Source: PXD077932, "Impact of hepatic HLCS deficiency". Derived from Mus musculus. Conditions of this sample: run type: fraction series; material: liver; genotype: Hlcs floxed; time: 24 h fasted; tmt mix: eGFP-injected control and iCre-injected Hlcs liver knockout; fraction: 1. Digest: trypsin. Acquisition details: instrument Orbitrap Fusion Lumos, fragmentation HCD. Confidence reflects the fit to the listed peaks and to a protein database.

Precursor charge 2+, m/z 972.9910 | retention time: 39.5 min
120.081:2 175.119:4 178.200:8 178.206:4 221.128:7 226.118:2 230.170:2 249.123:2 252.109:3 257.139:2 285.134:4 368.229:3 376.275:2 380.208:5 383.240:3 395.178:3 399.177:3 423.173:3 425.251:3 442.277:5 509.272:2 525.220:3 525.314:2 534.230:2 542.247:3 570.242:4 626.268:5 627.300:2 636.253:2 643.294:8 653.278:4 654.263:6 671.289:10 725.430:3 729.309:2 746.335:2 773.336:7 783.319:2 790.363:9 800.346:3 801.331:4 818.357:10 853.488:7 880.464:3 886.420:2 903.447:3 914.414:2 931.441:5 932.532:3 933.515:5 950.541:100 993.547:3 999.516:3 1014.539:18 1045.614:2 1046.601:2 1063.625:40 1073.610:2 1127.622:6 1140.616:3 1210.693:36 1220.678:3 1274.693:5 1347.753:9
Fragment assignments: 175.119 y1, 442.277 y4, 1014.539 y10, 1127.622 y11, 1274.693 y12, 249.123 b2, 534.230 b5, 671.289 b6, 818.357 b7, 931.441 b8, 368.229 y3-NH3, 425.251 y4-NH3, 525.314 y5-CH4SO, 725.430 y7-CH4SO, 853.488 y9-CH4SO, 950.541 y10-CH4SO, 1063.625 y11-CH4SO, 1210.693 y12-CH4SO, 1347.753 y13-CH4SO, 653.278 b6-H2O, 654.263 b6-NH3, 800.346 b7-H2O, 801.331 b7-NH3, 914.414 b8-NH3, 221.128 a2, 643.294 a6, 790.363 a7, 903.447 a8, 226.118 int(PGA), 399.177 int(NHF), 423.173 int(GNNH), 120.081 imm(F)
Potential peptides:
1. TFGNNHFLPGASLM[Oxidation]GPLR	leaning
2. TFGNNHFLP[Oxidation]GASLMGPLR	doubtful
Too few site-determining ions to place the modification firmly.
Taxon: Mus musculus